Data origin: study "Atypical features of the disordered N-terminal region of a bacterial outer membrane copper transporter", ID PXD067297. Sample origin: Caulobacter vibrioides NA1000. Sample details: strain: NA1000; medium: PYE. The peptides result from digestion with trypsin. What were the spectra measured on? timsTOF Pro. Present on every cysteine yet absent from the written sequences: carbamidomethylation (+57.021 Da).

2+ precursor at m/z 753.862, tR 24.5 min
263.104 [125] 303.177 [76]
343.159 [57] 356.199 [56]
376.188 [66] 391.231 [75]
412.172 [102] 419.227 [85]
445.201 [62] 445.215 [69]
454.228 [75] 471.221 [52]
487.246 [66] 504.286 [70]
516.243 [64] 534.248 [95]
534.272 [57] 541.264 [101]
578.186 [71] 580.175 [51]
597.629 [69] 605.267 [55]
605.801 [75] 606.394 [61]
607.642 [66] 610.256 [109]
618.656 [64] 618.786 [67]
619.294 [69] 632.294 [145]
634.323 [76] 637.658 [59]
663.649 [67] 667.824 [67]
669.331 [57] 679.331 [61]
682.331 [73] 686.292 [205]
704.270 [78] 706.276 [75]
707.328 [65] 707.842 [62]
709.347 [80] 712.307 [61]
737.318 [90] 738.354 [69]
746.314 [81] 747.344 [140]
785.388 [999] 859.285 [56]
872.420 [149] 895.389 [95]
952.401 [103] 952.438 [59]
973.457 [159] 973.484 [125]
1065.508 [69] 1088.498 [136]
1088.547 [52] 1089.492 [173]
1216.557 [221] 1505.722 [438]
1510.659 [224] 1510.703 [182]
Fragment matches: 303.177: y2, 785.388: y7, 872.420: y8, 973.457: y9, 487.246: y9 2+, 1088.498: y10, 667.824: y12 2+, 419.227: b4, 534.248: b5, 709.347: y13-H2O 2+, 516.243: b5-H2O, 391.231: a4, 1089.492: y10 M+1
Proposed sequence: ATVFN[+0.9840]TSPADQAQR
Reliability: 0.85
Competing matches: none in contention
Mods: deamidation on N5 | Molecular formula: C63H99N19O24 | Calculated monoisotopic mass: 1505.7110 Da | Intensity explained: 32% | Backbone bonds with an ion: 6 of 13 | From protein: 1-(5-phosphoribosyl)-5-[(5-phosphoribosylamino)methylideneamino] imidazole-4-carboxamide isomerase (hisA, Q9A230) | Position in protein: 25-38 | Species: Caulobacter vibrioides | Observed mass: 1505.709 Da